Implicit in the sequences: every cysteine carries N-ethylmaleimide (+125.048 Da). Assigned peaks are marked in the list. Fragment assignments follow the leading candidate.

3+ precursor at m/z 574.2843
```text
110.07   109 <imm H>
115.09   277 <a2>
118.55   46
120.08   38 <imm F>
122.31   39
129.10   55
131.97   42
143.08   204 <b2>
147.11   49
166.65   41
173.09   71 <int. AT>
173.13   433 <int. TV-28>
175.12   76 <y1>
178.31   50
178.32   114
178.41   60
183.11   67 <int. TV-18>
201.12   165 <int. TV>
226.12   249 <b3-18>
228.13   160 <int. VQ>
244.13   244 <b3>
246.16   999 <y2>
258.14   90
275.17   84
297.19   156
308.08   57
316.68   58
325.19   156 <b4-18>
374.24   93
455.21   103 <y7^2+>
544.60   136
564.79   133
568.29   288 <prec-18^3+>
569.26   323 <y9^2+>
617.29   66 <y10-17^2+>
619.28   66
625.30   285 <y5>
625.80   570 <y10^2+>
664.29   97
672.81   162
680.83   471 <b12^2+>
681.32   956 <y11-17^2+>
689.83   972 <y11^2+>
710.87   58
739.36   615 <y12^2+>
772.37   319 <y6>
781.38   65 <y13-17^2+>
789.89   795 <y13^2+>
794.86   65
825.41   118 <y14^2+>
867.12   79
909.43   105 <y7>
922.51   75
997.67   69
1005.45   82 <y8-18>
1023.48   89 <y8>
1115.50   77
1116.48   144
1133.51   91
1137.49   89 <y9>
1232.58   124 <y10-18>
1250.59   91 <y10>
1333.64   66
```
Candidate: AATVQLNNHFYTDAR
Reliability: near certain
Mods: none
Formula: C75H113N23O24
Theoretical neutral mass: 1719.8329 Da
Precursor error: -1.1 ppm
Explained intensity: 81%
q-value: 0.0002
Measured neutral mass: 1719.831 Da
Order not fixed by the main ion series: Y11-T12

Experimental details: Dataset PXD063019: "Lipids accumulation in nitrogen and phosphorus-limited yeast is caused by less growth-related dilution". Species in the dataset: Yarrowia lipolytica and Rhodotorula toruloides. Sample conditions: strain: IFO0880; material: cells; method: label-free data-dependent acquisition, Orbitrap Fusion Lumos. The protease used was trypsin. The data were collected using HCD fragmentation.